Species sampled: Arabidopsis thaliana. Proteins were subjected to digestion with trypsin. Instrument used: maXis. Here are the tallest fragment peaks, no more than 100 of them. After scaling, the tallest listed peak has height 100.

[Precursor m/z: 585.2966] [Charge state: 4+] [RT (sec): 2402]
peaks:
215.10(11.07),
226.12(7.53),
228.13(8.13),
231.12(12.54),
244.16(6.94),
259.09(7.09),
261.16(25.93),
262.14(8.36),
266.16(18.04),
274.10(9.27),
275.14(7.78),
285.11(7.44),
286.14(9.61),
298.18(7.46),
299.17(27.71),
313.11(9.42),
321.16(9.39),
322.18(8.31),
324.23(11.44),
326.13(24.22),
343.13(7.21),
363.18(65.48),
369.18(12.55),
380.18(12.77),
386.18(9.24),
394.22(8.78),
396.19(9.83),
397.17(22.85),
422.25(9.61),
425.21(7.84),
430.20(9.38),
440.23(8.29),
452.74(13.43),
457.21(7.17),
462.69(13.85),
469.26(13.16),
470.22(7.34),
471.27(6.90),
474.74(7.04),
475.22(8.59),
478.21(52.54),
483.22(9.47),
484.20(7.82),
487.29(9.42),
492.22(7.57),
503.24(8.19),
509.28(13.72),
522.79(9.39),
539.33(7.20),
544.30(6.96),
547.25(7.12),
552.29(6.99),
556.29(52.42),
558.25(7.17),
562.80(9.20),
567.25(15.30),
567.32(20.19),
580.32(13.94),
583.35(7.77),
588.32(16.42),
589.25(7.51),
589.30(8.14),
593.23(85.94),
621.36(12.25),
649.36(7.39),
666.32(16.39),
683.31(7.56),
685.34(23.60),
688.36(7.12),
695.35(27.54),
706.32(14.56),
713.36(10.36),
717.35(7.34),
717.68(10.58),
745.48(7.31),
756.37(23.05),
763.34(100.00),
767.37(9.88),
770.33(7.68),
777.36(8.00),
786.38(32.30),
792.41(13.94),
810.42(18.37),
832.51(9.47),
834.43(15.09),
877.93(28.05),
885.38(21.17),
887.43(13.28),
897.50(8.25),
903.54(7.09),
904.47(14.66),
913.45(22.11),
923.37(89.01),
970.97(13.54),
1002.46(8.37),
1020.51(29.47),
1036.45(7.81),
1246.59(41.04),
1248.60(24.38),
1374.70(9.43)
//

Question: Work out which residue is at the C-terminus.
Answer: Arginine, i.e. R.

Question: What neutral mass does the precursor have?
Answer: Neutral mass: 2337.157 Da; formula: (m/z − 1.00728) × 4.

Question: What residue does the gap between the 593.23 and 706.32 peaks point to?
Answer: They sit 113.09 apart, and that matches leucine or isoleucine (L/I) (residue mass 113.08).

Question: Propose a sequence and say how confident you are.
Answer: VAQVDASGVHKPLIC[Carbamidomethyl]GLDDMGR (99%)

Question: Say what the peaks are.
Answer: 363.18 [y(3) +MGR]; 478.21 [y(4) +D]; 593.23 [y(5) +D]; 706.32 [y(6) +L]; 763.34 [y(7) +G]; 923.37 [y(8) +C[Carbamidomethyl]]; 1036.45 [y(9) +I]; 1246.59 [y(11) +PL]; 1374.70 [y(12) +K]; 756.37 [y(13)(2+) +H]; 834.43 [y(15)(2+) +GV]; 877.93 [y(16)(2+) +S]; 913.45 [y(17)(2+) +A]; 970.97 [y(18)(2+) +D]; 1020.51 [y(19)(2+) +V]; 299.17 [b(3) +VAQ]; 274.10 [DAS internal]; 324.23 [PLI internal]; 422.25 [GVHK internal]

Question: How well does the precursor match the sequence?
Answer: The calculated m/z equals 585.2965; accordingly, the error equals +0.2 ppm.

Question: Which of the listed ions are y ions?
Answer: y3, y4, y5, y6, y7, y8, y9, y11, y12, y13, y15, y16, y17, y18 and y19.

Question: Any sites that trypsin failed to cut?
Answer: Zero.